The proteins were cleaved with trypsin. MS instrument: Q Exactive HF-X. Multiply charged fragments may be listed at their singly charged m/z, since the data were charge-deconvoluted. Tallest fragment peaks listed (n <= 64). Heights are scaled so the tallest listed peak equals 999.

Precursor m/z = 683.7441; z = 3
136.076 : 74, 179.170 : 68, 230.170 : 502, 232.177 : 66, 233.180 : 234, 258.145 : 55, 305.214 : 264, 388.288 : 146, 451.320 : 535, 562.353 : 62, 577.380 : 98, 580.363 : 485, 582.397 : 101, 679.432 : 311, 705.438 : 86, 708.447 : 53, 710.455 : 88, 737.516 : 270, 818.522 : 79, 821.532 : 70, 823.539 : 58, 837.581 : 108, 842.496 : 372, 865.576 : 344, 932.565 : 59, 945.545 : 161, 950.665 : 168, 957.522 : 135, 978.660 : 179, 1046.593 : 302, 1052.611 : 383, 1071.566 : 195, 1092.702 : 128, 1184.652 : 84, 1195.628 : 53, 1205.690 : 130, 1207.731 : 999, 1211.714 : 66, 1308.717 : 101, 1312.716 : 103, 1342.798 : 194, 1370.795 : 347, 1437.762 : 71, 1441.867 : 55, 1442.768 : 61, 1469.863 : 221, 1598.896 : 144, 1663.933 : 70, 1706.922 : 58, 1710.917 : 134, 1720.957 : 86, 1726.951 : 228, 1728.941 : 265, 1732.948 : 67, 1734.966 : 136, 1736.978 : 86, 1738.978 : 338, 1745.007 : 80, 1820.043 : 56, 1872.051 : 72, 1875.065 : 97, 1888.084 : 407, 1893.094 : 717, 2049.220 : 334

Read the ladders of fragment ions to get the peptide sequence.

A neutral mass of 2048.210 Da follows from the precursor at m/z 683.7441 with charge 3+.

The y series goes from the C-terminus, and its starting value is water plus a proton (19.018):
y1 451.320: +432.302 = K(+304.21)
y2 580.363: +129.043 = E
y3 679.432: +99.069 = V
y4 842.496: +163.064 = Y
y5 957.522: +115.026 = D
y6 1071.566: +114.044 = N
y7 1184.652: +113.086 = L/I
y8 1312.716: +128.064 = Q
From the last y ion up to MH+: 736.50 = K(+304.21) with the terminal +304.21

b series from the N-terminal end, starting value H+ (1.007):
b1 737.516: +736.509 = K(+304.21) with the terminal +304.21
b2 865.576: +128.060 = Q
b3 978.660: +113.084 = L/I
b4 1092.702: +114.042 = N
b5 1207.731: +115.029 = D
b6 1370.795: +163.064 = Y
b7 1469.863: +99.068 = V
b8 1598.896: +129.033 = E
Last b ion to MH+ minus water: 432.31 = K(+304.21)

Result: (tmtpro)-K(tmtpro)QINDYVEK(tmtpro), 2048.209 Da (calculated). The mass differences alone cannot distinguish L from I.

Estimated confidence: 99%
Fragment ions: 136.076 = immonium Y, 305.214 = whole tag, 451.320 = y1, 562.353 = y2-H2O, 580.363 = y2, 679.432 = y3, 737.516 = b1, 837.581 = a2, 842.496 = y4, 865.576 = b2, 950.665 = a3, 957.522 = y5, 978.660 = b3, 1071.566 = y6, 1092.702 = b4, 1184.652 = y7, 1207.731 = b5, 1312.716 = y8, 1342.798 = a6, 1370.795 = b6, 1441.867 = a7, 1469.863 = b7, 1598.896 = b8, 2049.220 = parent